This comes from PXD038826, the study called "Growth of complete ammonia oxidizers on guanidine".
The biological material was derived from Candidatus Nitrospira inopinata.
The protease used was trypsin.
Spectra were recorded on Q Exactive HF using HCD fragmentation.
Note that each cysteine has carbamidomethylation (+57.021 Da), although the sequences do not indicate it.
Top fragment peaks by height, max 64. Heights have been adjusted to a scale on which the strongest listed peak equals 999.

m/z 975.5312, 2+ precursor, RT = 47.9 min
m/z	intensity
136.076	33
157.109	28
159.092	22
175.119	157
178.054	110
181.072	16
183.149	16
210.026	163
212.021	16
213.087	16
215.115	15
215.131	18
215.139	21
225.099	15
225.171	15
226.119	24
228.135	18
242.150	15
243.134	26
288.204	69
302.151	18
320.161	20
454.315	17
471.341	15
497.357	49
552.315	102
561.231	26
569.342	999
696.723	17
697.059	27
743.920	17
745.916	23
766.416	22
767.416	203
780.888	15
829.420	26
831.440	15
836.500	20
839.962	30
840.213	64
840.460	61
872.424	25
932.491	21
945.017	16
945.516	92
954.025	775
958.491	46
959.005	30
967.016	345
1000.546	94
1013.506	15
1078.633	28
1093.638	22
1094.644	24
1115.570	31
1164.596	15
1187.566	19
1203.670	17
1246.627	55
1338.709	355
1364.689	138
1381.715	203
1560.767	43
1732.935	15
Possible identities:
* RLAIDPAVLEAK(carb)YYER [tentative]
Measured neutral mass: 1949.048 Da
Peaks accounted for: b5 at 569.342, prec-NH3^2 at 967.016, y11 at 1381.715, y1 at 175.119, y11-NH3 at 1364.689, b5-NH3 at 552.315, immonium Y at 136.076, y1-H2O at 157.109, b10 at 1078.633, LE internal at 243.134, y6 at 872.424, LE-CO internal at 215.139, b8 at 836.500, b4 at 454.315, DP internal at 213.087